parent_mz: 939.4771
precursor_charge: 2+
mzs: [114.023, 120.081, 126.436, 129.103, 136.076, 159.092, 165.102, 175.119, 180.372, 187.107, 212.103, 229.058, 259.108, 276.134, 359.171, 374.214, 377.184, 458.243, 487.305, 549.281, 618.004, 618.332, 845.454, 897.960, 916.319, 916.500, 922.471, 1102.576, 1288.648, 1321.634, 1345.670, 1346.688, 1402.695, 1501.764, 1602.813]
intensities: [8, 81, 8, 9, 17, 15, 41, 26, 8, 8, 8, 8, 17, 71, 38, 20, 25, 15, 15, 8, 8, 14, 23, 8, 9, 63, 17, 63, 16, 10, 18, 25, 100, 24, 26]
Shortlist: {"FQTVGGWWAQVMLAQR": "99%"}
Modifications: none; Mass error: -0.5 ppm; Intensity explained: 77%; Bonds covered: 12 of 15; Protein match: Putative aminopeptidase YsdC (ysdC, P94521); Neutral mass: 1876.940 Da; Order taken from the database: F1-Q2, Q10-V11, A14-Q15
Peak labels:
| m/z | ion |
|---|---|
| 175.119 | y1 +R |
| 374.214 | y3 +AQ |
| 487.305 | y4 +L |
| 618.332 | y5 +M |
| 845.454 | y7 +QV |
| 916.500 | y8 +A |
| 1102.576 | y9 +W |
| 1288.648 | y10 +W |
| 1345.670 | y11 +G |
| 1402.695 | y12 +G |
| 1501.764 | y13 +V |
| 1602.813 | y14 +T |
| 276.134 | b2 +FQ |
| 377.184 | b3 +T |
| 259.108 | b2-NH3 |
| 359.171 | b3-H2O |
| 458.243 | b4-H2O |
| 120.081 | F immonium |
| 159.092 | W immonium |

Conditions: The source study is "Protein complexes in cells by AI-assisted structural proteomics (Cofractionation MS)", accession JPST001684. This one is from Bacillus subtilis subsp. subtilis str. 168. Proteins were digested with trypsin. The mass spectrometer was Q Exactive.